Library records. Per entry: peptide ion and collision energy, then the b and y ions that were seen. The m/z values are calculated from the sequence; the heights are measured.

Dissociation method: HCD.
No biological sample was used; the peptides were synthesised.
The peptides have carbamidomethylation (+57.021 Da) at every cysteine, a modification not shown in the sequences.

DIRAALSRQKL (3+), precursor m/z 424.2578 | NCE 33
570.3358  999 (b10^2) / 527.2936  869 (b5) / 521.8276  769 (y9^2) / 132.1019  599 (y1) /
631.3886  360 (y5) / 442.2591  340 (b8^2) / 506.2883  310 (b9^2) / 456.2565  280 (b4) /
385.2194  160 (b3) / 640.3777  110 (b6) / 260.1969  90 (y2) / 264.1505  80 (b5^2) /
544.3566  60 (y4) / 744.4727  60 (y6) / 228.6319  50 (b4^2) / 316.1979  50 (y5^2) /
372.7400  50 (y6^2) / 443.7771  50 (y8^2) / 193.1133  40 (b3^2) / 229.1183  40 (b2) /
578.3697  30 (y10^2) / 388.2554  20 (y3) / 408.2585  20 (y7^2) / 320.6925  10 (b6^2) /
815.5098  10 (y7)

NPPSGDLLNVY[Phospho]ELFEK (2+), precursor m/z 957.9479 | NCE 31
900.9264  999 (y15^2) / 1121.4915  400 (y8) / 1234.5756  270 (y9) / 908.3801  250 (y6) /
852.4000  240 (y14^2) / 1703.7928  180 (y14) / 1007.4485  150 (y7) / 423.2238  140 (y3) /
212.1030  130 (b2) / 1347.6595  130 (y10) / 276.1554  110 (y2) / 147.1128  100 (y1) /
309.1557  90 (b3) / 536.3079  80 (y4) / 1519.7080  80 (y12) / 1606.7400  80 (y13) /
665.3505  70 (y5) / 1462.6865  70 (y11) / 794.4043  30 (b8)

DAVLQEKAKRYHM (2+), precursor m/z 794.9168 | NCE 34
286.1397  999 (b3) / 720.3913  539 (b12^2) / 1062.5513  490 (y8) / 652.3506  470 (y10^2) /
805.4138  470 (y6) / 1190.6099  470 (y9) / 187.0713  450 (b2) / 933.5087  450 (y7) /
737.4034  270 (y12^2) / 1303.6940  240 (y10) / 606.2817  230 (y4) / 287.1172  220 (y2) /
399.2238  220 (b4) / 734.3766  220 (y5) / 701.8848  190 (y11^2) / 595.8086  160 (y9^2) /
450.1806  100 (y3) / 855.4570  80 (b8) / 1139.6531  70 (b10) / 531.7793  50 (y8^2) /
1302.7164  50 (b11) / 527.2824  40 (b5) / 570.3302  40 (b10^2) / 651.8619  40 (b11^2) /
467.2580  30 (y7^2) / 983.5520  20 (b9)

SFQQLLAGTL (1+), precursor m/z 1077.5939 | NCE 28
604.3090  999 (b5) / 717.3930  519 (b6) / 491.2249  500 (b4) / 788.4301  440 (b7) /
363.1663  210 (b3) / 845.4516  140 (b8) / 946.4993  130 (b9) / 587.3763  100 (y6) /
474.2922  80 (y5) / 235.1077  60 (b2) / 715.4349  50 (y7) / 290.1711  20 (y3) /
361.2082  20 (y4) / 843.4935  20 (y8)

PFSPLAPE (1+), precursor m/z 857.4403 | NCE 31
332.1605  999 (b3) / 613.3344  949 (b6) / 245.1132  709 (y2) / 542.2973  400 (b5) /
526.2871  360 (y5) / 316.1503  240 (y3) / 429.2133  120 (b4) / 710.3872  50 (b7)

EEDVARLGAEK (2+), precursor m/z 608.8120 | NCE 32
958.5316  999 (y9) / 744.4363  866 (y7) / 147.1128  706 (y1) / 1070.5112  639 (b10) /
422.2560  559 (y8^2) / 941.4687  480 (b9) / 544.2908  440 (y10^2) / 479.7694  413 (y9^2) /
843.5047  373 (y8) / 673.3992  240 (y6) / 374.1194  226 (b3) / 259.0925  213 (b2) /
276.1554  213 (y2) / 404.2140  213 (y4) / 517.2980  160 (y5) / 700.3260  160 (b6) /
1087.5742  133 (y10) / 870.4316  120 (b8) / 347.1925  107 (y3) / 813.4101  93 (b7) /
372.7218  40 (y7^2) / 471.2380  27 (b9^2) / 473.1878  27 (b4)

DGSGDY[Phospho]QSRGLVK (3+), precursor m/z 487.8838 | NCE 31
601.7819  999 (y10^2) / 645.2979  410 (y11^2) / 573.2712  330 (y9^2) / 515.7577  320 (y8^2) /
147.1128  290 (y1) / 173.0557  220 (b2) / 673.8087  140 (y12^2) / 246.1812  90 (y2) /
260.0877  60 (b3) / 787.4785  60 (y7) / 330.2136  50 (y6^2) / 659.4199  50 (y6) /
394.2429  20 (y7^2) / 416.2867  20 (y4)

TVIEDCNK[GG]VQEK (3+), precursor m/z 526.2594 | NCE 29
688.8274  999 (y10^2) / 201.1234  669 (b2) / 1134.5208  400 (y8) / 503.2824  390 (y4) /
632.2853  390 (y9^2) / 567.7640  360 (y8^2) / 404.2140  300 (y3) / 276.1554  230 (y2) /
147.1128  200 (y1) / 859.4632  160 (y6) / 1019.4938  150 (y7) / 745.4203  140 (y5) /
510.2506  120 (y7^2) / 1263.5634  110 (y9) / 738.3616  60 (y11^2) / 314.2074  30 (b3) /
373.2138  20 (y5^2)

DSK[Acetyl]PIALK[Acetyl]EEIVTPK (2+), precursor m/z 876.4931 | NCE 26
1379.8145  999 (y12) / 373.1718  440 (b3) / 690.4109  430 (y12^2) / 244.1656  310 (y2) /
1169.6776  270 (y10) / 345.2133  230 (y3) / 775.4636  230 (y13^2) / 1098.6405  180 (y9) /
985.5565  150 (y8) / 815.4509  70 (y7) / 147.1128  50 (y1) / 444.2816  50 (y4) /
1282.7617  50 (y11) / 583.3086  30 (b5) / 470.2245  20 (b4) / 654.3457  20 (b6) /
767.4298  20 (b7) / 937.5353  20 (b8) / 1308.7046  20 (b11) / 1407.7729  20 (b12)

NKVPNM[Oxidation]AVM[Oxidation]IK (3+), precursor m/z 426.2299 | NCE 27
468.2381  999 (y8^2) / 577.3378  859 (y5) / 506.3007  819 (y4) / 553.3093  619 (b5) /
407.2323  500 (y3) / 342.2136  460 (b3) / 350.6760  250 (b6^2) / 147.1128  230 (y1) /
724.3732  180 (y6) / 838.4161  160 (y7) / 581.8198  150 (y10^2) / 260.1969  140 (y2) /
700.3447  100 (b6) / 517.7723  80 (y9^2) / 362.6902  60 (y6^2) / 253.6540  50 (y4^2) /
935.4689  50 (y8) / 277.1583  40 (b5^2) / 419.7117  40 (y7^2) / 439.2664  40 (b4)

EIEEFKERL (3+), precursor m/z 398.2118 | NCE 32
417.2456  999 (y3) / 545.3406  777 (y4) / 692.4090  621 (y5) / 346.7081  488 (y5^2) /
475.7507  311 (y7^2) / 288.2030  266 (y2) / 273.1739  144 (y4^2) / 821.4516  111 (y6) /
132.1019  100 (y1) / 411.2294  67 (y6^2) / 243.1339  55 (b2) / 532.2928  44 (y8^2) /
950.4942  44 (y7) / 372.1765  11 (b3)

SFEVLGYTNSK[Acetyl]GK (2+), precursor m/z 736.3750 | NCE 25
896.4472  999 (y8) / 1009.5313  500 (y9) / 364.1503  350 (b3) / 463.2187  320 (b4) /
235.1077  210 (b2) / 839.4258  180 (y7) / 147.1128  120 (y1) / 676.3624  120 (y6) /
1108.5997  120 (y10) / 576.3028  70 (b5) / 505.2693  40 (y9^2) / 575.3148  40 (y5)